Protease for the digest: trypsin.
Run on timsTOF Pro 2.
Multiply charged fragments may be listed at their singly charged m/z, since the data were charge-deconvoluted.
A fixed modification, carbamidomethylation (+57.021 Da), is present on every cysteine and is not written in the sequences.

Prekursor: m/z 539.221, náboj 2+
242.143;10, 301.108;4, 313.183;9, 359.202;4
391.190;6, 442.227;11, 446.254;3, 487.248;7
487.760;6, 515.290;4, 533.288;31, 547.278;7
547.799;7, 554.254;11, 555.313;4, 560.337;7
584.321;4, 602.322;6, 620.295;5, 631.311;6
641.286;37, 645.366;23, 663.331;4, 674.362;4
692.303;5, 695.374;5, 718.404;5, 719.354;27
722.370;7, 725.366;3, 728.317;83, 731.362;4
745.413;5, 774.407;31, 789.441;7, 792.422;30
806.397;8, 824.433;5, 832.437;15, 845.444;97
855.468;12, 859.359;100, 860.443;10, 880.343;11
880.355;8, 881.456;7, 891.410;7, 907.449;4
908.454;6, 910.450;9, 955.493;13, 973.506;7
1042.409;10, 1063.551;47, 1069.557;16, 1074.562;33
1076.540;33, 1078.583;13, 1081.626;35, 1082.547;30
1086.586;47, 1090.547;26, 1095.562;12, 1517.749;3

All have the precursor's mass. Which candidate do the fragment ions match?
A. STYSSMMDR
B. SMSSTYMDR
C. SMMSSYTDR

Option C.

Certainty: 99%
Identified fragments: 391.190 y3 | 554.254 y4 | 641.286 y5 | 728.317 y6 | 859.359 y7